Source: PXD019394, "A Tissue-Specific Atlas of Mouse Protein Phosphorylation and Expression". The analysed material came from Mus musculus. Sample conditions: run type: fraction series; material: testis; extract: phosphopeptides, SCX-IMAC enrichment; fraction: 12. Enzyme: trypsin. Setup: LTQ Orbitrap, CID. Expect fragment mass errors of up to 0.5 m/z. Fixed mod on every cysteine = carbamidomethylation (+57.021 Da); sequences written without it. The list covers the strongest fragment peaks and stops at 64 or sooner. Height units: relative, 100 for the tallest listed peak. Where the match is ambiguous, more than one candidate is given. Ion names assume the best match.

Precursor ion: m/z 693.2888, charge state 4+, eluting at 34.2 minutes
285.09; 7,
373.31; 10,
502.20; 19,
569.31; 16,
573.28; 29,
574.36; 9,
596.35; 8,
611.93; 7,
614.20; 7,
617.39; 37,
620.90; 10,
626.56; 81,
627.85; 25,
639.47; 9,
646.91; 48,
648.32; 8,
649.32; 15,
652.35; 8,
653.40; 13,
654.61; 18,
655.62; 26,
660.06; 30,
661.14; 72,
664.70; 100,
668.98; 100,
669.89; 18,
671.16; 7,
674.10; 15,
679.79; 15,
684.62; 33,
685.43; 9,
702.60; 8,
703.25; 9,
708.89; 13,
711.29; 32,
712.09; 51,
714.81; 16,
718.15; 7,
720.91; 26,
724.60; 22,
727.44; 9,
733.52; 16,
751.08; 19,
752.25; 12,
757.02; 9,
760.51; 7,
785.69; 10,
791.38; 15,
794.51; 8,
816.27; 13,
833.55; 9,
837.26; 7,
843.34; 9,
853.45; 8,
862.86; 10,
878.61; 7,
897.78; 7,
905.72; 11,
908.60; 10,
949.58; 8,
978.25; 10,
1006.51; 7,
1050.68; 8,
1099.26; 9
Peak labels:
* 373.31 = y3+ +TPR
* 502.20 = y4+ +E
* 573.28 = y5+ +A
* 816.27 = y7+ +GW
* 626.56 = y12++
* 905.72 = b14++
* 978.25 = b16++ +GS
* 652.35 = b16+++
* 1006.51 = b17++ +G
* 733.52 = b18+++ +W
* 620.90 = b10-H3PO4++
* 711.29 = b11-H3PO4++
* 1050.68 = b18-H3PO4++
* 617.39 = y12-H2O++ or b15-H2O+++
* 668.98 = precursor-H3PO4++++
* 574.36 = y5+ 13C
Matches:
- WDET[+79.9663]PKTERDT[+79.9663]PGHGSGWAETPR - moderate
- WDET[+79.9663]PKT[+79.9663]ERDTPGHGSGWAETPR - very weak
- WDETPKT[+79.9663]ERDT[+79.9663]PGHGSGWAETPR - very weak
Same sequence; the site is what is uncertain.
Organism: Mus musculus